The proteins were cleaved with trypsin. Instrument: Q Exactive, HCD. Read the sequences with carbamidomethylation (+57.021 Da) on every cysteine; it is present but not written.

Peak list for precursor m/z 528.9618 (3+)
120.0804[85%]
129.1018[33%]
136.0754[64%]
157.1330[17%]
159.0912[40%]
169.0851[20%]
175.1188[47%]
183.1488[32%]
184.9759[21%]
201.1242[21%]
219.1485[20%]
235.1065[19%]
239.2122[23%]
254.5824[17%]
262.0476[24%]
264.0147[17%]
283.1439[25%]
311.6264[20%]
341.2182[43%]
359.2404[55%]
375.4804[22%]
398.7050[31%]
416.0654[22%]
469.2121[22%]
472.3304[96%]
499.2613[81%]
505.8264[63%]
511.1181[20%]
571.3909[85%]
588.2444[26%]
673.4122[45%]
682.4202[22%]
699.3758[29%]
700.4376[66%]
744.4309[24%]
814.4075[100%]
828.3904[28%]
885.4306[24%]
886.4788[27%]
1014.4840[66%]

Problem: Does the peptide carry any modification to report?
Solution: No.

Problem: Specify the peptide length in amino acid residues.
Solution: 14 residues long.

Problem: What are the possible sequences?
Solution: RVNELSDAEVLAIR (0.99)

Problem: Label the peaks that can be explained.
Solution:
175.1188	y1
359.2404	y3
472.3304	y4
571.3909	y5
700.4376	y6
499.2613	b4
699.3758	b6
814.4075	b7
885.4306	b8
1014.4840	b9
682.4202	y6-H2O
120.0804	b2-NH3(2+)
398.7050	b7-H2O(2+)
201.1242	internal-LS